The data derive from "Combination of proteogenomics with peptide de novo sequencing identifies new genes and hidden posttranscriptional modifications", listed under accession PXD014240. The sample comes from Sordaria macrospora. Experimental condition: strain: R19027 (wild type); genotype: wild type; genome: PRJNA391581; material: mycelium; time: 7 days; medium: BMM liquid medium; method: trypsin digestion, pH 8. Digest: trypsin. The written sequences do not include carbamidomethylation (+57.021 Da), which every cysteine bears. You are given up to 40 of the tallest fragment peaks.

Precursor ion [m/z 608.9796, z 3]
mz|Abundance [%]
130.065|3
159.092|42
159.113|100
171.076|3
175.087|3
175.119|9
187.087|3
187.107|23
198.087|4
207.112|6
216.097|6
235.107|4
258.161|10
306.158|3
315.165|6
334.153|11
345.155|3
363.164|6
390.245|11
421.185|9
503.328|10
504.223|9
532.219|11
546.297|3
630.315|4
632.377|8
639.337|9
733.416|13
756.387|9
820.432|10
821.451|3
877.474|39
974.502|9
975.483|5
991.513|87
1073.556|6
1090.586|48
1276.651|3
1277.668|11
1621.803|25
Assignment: SVQSFWVNGSTEISKR
Assignment confidence: firm
Error: +0.2 ppm | Matched intensity: 84% | Cleavages seen: 11 of 15 | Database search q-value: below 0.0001 | Protein: Uncharacterized protein (SMACR_05066, A0A8S8ZZA4) | Taxon: Sordaria macrospora | Observed mass: 1823.917 Da | Specificity: one end was not made by the enzyme | Residues the ladder does not order: S1-V2, S4-F5, G9-S10, S14-K15
Annotated peaks:
a2: 159.113
y9: 991.513
y10: 1090.586
Imm-W: 159.092
y8: 877.474
y14-NH3: 1621.803
b2: 187.107
y6: 733.416
internal FW: 334.153
y3: 390.245
y4: 503.328
internal SFW: 421.185
y1: 175.119
y9-NH3: 974.502
y5: 632.377
internal QSF: 363.164
internal SF-CO: 207.112
internal QS: 216.097
b3: 315.165
y10-NH3: 1073.556
internal QS-H2O: 198.087
internal SF: 235.107
y11-NH3^2: 630.315
internal FW-CO: 306.158
y11: 1276.651
internal QSF-H2O: 345.155